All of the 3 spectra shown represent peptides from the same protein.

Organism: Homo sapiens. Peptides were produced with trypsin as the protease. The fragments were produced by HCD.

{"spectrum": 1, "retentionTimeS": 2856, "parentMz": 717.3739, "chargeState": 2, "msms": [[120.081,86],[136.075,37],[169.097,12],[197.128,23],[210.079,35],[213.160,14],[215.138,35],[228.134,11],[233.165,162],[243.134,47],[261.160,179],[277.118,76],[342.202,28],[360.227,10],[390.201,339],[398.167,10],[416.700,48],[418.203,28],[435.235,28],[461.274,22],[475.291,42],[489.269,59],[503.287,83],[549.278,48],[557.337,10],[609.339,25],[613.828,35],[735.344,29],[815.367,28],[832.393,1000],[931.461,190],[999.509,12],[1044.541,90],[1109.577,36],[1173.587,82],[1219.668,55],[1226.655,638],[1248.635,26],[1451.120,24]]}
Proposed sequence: LFQ(+0.98)IVPGENPYR, almost certain
Fragment matches: 832.393 [y7], 390.201 [b3], 931.461 [y8], 261.160 [b2], 233.165 [a2], 1044.541 [y9], 120.081 [imm(F)], 503.287 [b4], 1173.587 [y10], 277.118 [int FQ(+0.98)], 489.269 [int FQ(+0.98)IV], 549.278 [y4], 416.700 [y7++], 243.134 [int Q(+0.98)I], 475.291 [a4], 136.075 [imm(Y)], 215.138 [int Q(+0.98)I-CO], 735.344 [y6], 342.202 [int Q(+0.98)IV], 418.203 [y3-NH3], 815.367 [y7-NH3], 435.235 [y3], 197.128 [int VP], 213.160 [int IV], 999.509 [b9], 398.167 [int PGEN]

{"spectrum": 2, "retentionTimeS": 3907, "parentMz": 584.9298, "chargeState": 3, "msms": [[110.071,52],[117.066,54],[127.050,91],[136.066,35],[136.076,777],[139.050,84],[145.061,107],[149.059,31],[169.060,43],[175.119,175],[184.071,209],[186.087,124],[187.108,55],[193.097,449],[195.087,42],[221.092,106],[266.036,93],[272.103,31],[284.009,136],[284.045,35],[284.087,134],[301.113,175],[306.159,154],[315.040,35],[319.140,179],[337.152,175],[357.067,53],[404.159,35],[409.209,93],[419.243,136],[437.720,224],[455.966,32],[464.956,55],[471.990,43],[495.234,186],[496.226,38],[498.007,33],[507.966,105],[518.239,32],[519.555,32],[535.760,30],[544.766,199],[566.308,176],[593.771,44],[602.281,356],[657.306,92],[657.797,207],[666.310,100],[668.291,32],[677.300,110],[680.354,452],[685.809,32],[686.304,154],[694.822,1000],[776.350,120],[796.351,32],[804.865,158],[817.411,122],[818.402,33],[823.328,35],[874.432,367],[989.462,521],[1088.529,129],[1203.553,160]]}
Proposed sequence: GSGYGQDVDGHNFIMR, almost certain
Fragment matches: 694.822 [y12++], 136.076 [imm(Y)], 989.462 [y8], 680.354 [y5], 193.097 [int GY-CO], 874.432 [y7], 602.281 [y10++], 437.720 [y7++], 184.071 [b3-H2O], 657.797 [y11-NH3++], 544.766 [y9++], 495.234 [y8++], 566.308 [y4], 301.113 [int GQD], 175.119 [y1], 1203.553 [y10], 804.865 [y14++], 306.159 [y2], 686.304 [y12-NH3++], 419.243 [y3], 1088.529 [y9], 186.087 [int GQ], 817.411 [y6], 776.350 [y13++], 145.061 [b2], 221.092 [int GY], 666.310 [y11++], 409.209 [y6++], 657.306 [y11-H2O++], 127.050 [b2-H2O], 117.066 [a2], 110.071 [imm(H)], 593.771 [y10-NH3++], 195.087 [int GH], 404.159 [b5-H2O], 796.351 [y14-NH3++], 685.809 [y12-H2O++], 535.760 [y9-H2O++]

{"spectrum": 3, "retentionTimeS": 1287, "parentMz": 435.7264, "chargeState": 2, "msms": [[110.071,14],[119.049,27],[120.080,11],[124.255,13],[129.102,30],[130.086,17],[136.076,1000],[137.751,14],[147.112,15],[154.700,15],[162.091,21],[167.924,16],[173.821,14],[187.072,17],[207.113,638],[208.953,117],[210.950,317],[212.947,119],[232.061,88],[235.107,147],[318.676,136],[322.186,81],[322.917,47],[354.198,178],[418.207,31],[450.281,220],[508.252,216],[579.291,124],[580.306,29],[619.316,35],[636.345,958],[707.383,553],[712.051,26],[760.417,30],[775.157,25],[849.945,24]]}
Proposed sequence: YAGEFRK, highly likely
Fragment matches: 136.076 [imm(Y)], 636.345 [y5], 207.113 [a2], 707.383 [y6], 450.281 [y3], 354.198 [y6++], 235.107 [b2], 318.676 [y5++], 619.316 [y5-NH3], 129.102 [y1-H2O], 187.072 [int GE], 130.086 [y1-NH3], 147.112 [y1], 120.080 [imm(F)]

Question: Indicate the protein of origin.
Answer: CMP-N-acetylneuraminate-beta-galactosamide-alpha-2,3-sialyltransferase 2 (ST3GAL2, Q16842).

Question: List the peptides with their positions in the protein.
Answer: LFQIVPGENPYR (131-142), GSGYGQDVDGHNFIMR (163-178), YAGEFRK (316-322).

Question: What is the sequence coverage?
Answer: Sequence coverage is 10% (35 of 350 residues).